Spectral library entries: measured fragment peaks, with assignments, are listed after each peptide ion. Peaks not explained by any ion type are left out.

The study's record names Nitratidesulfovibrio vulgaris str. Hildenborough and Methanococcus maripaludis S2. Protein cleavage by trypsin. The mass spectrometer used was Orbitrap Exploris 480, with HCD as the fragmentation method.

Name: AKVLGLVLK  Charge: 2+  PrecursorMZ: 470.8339
129.10; 100 "y(1)-H2O"
130.09; 5 "y(1)-NH3"
147.11; 12 "y(1)"
183.11; 4 "b(2)-NH3"
185.17; 6 "internal-VL-CO"
200.14; 27 "b(2)"
213.16; 4 "internal-VL"
242.19; 3 "y(2)-H2O"
260.20; 17 "y(2)"
270.18; 8 "internal-VLG"
281.20; 6 "b(3)-H2O"
284.20; 4 "internal-LGL"
299.21; 12 "b(3)"
341.26; 2 "y(3)-H2O"
359.27; 6 "y(3)"
383.27; 15 "internal-VLGL"
412.29; 2 "b(4)"
426.80; 4 "y(8)-NH3^2"
435.31; 13 "y(8)^2"
454.34; 3 "y(4)-H2O"
529.37; 20 "y(5)"
582.40; 3 "b(6)"
642.46; 44 "y(6)"
681.47; 5 "b(7)"
741.53; 76 "y(7)"
794.56; 2 "b(8)"
Match probability: 0.99

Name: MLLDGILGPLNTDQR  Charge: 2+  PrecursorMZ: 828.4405
104.05; 11 "imm(M)"
175.12; 16 "y(1)"
217.14; 24 "a(2)"
245.13; 23 "b(2)"
286.14; 13 "internal-LDG"
303.18; 20 "y(2)"
358.21; 12 "b(3)"
399.23; 10 "internal-LLDG"
473.25; 10 "b(4)"
501.25; 10 "y(4)-H2O"
530.27; 19 "b(5)"
615.36; 13 "a(6)"
643.34; 14 "b(6)"
843.44; 38 "y(7)"
900.46; 100 "y(8)"
1013.54; 84 "y(9)"
1183.65; 23 "y(11)"
1298.67; 20 "y(12)"
Match probability: 0.90